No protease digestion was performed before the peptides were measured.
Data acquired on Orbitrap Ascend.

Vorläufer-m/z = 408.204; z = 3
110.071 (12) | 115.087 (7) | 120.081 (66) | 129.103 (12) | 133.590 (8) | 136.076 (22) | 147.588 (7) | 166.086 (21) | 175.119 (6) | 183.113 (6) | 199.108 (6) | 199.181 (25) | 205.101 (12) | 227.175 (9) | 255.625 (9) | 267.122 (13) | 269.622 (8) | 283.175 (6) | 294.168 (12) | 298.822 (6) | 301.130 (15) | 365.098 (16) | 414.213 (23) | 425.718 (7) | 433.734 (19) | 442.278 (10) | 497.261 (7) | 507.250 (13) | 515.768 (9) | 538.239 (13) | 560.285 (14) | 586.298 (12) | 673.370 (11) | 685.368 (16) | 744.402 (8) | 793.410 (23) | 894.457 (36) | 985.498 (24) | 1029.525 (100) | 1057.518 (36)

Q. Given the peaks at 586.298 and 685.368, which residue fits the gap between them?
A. With a residue mass of 99.068, valine (V) matches the gap of 99.070.

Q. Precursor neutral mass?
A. The value is 1221.590 Da, the product of (m/z − 1.00728) and 3.

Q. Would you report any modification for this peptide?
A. Negative.

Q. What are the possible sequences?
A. RHDEVRTYF
Probability: 99%

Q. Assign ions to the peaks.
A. immonium H = 110.071, immonium F = 120.081, immonium Y = 136.076, b2^2 = 147.588, y1 = 166.086, b3^2 = 205.101, b4^2 = 269.622, b2 = 294.168, b4 = 538.239, y4 = 586.298, y5 = 685.368, b6 = 793.410, b7 = 894.457, a8 = 1029.525, b8 = 1057.518

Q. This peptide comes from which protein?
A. Neurolysin, mitochondrial (NLN, Q9BYT8), residues 488 to 496.

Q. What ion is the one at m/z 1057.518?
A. Peak at m/z 1057.518, assigned b8: the first 8 residues (RHDEVRTY), charge 1+.

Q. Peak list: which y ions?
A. y1, y4 and y5.

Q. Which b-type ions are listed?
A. b2, b3, b4, b6, b7 and b8.